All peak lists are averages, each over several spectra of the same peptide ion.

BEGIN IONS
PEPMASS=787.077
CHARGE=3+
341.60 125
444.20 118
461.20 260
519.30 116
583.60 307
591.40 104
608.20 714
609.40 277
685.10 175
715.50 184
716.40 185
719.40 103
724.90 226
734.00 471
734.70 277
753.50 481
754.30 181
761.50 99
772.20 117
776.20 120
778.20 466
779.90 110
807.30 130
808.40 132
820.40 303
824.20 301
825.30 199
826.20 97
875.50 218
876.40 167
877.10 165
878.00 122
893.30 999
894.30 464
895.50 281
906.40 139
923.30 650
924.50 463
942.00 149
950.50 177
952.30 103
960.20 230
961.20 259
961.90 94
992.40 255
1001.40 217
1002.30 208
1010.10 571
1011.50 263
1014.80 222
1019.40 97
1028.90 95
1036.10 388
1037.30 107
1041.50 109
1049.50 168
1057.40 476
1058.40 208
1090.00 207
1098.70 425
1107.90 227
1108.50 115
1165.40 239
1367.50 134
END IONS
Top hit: VAAVVNNGVVLESDVDGLM(+15.99)QSVK (confidence 99%)
Chemical formula: C100H171N27O36S
Monoisotopic mass: 2358.2101 Da
Share of listed intensity explained: 47%
From protein: Chaperone SurA (surA, P0ABZ6)
Location: 28-50
Protein's organism: Escherichia coli
Residues the ladder does not order: V1-V4, N6-V9, L11-E12, S13-D14, Q20-S21, V22-K23
Identified fragments:
- 444.20: y4-NH3
- 461.20: y4
- 583.60: b12 2+
- 608.20: y5
- 734.00: b15 2+
- 778.20: y7
- 807.30: b9-NH3
- 820.40: b17 2+
- 824.20: b9
- 825.30: b9 M+1
- 893.30: y8
- 894.30: y8 M+1
- 906.40: b10-NH3
- 923.30: b10
- 960.20: y18 2+
- 992.40: y9
- 1010.10: y19 2+
- 1057.40: b21 2+
- 1165.40: b12
- 1367.50: b14

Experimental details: Sample from Escherichia coli. Ion dissociation was performed by CID. Fragment masses are of low resolution, good to about 0.5 m/z.